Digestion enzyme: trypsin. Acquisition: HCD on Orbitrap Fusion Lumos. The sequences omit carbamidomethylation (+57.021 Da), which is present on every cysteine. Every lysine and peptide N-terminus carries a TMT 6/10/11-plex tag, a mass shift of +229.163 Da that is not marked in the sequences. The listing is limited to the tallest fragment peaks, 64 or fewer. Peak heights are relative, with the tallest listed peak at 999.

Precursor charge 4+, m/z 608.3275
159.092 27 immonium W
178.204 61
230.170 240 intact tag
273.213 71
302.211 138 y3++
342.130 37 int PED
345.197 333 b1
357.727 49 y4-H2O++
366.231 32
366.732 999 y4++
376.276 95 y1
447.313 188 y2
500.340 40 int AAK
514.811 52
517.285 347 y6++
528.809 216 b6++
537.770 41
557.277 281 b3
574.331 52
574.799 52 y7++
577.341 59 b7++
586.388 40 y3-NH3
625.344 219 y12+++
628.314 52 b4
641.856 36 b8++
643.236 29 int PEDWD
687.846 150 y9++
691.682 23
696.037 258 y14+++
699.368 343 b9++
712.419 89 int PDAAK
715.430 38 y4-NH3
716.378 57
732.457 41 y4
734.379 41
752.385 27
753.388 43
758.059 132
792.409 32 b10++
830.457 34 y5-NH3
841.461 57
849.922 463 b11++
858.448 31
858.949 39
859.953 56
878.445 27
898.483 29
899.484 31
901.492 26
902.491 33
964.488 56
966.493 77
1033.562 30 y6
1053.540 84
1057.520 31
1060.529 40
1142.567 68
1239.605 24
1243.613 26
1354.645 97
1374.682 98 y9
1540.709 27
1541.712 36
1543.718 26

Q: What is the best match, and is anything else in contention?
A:
* DPDAAKPEDWDERAK (99%)